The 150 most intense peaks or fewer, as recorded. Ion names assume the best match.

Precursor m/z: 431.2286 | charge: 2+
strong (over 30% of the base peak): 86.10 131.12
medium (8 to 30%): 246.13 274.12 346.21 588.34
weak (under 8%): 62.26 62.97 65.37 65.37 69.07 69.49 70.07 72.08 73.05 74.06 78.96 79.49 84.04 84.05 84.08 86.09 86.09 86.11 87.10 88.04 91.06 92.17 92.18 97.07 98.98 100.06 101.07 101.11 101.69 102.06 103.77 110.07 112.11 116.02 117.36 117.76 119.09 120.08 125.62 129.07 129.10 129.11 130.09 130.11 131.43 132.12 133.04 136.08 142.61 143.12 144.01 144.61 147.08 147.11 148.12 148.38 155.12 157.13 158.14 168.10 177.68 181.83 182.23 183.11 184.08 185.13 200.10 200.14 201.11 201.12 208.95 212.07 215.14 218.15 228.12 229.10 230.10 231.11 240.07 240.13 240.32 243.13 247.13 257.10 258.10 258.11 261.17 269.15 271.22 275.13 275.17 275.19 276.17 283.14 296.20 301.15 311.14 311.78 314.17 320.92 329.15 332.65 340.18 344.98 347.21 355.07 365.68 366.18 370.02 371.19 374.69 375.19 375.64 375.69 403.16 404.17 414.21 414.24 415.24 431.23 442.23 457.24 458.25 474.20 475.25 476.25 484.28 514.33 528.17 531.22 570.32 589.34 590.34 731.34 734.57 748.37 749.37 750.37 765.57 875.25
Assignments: 147.11 [y1 +K], 218.15 [y2 +A], 275.17 [y3 +G], 346.21 [y4 +A], 475.25 [y5 +E], 588.34 [y6 +L], 748.37 [y7 +C(+57.02)], 374.69 [y7^2], 274.12 [b2 +LC(+57.02)], 129.10 [y1-18], 130.09 [y1-17], 200.14 [y2-18], 201.12 [y2-17], 457.24 [y5-18], 570.32 [y6-18], 731.34 [y7-17], 365.68 [y7-18^2], 246.13 [a2], 431.23 [p^2], 101.07 [int(AG-28)], 129.07 [int(AG)], 200.10 [int(AGA)], 215.14 [int(LE-28)], 243.13 [int(LE)], 258.11 [int(EAG)], 314.17 [int(LEA)], 329.15 [int(EAGA)], 371.19 [int(LEAG)], 403.16 [int(C(+57.02)LE)], 474.20 [int(C(+57.02)LEA)], 84.04 [imm(E-18)], 84.08 [imm(K-17)], 86.10 [imm(L/I)], 101.11 [imm(K)], 102.06 [imm(E)], 133.04 [imm(C(cam))], 87.10 [imm(L/I) iso1], 130.11 [y1-18 iso1], 148.12 [y1 iso1], 247.13 [a2 iso1], 275.13 [b2 iso1], 276.17 [y3 iso1], 347.21 [y4 iso1], 366.18 [y7-18^2 iso1], 375.19 [y7^2 iso1], 375.69 [y7^2 iso2], 404.17 [int(C(+57.02)LE) iso1], 458.25 [y5-18 iso1], 476.25 [y5 iso1], 589.34 [y6 iso1], 590.34 [y6 iso2], 749.37 [y7 iso1], 750.37 [y7 iso2]
Ranked matches: {"LC(+57.02)LEAGAK": "99%"}
Elemental formula: C36H64N10O12S
Precursor mass error: +0.1 ppm
Explained intensity: 74%
Cleavages seen: 7 of 7
Residues the ladder does not order: none

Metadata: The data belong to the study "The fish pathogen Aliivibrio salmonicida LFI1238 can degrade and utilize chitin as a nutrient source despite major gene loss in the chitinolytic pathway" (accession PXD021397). Sample source (organism): Aliivibrio salmonicida LFI1238. Peptides were produced with trypsin as the protease. Spectra from Q Exactive, fragmentation method HCD.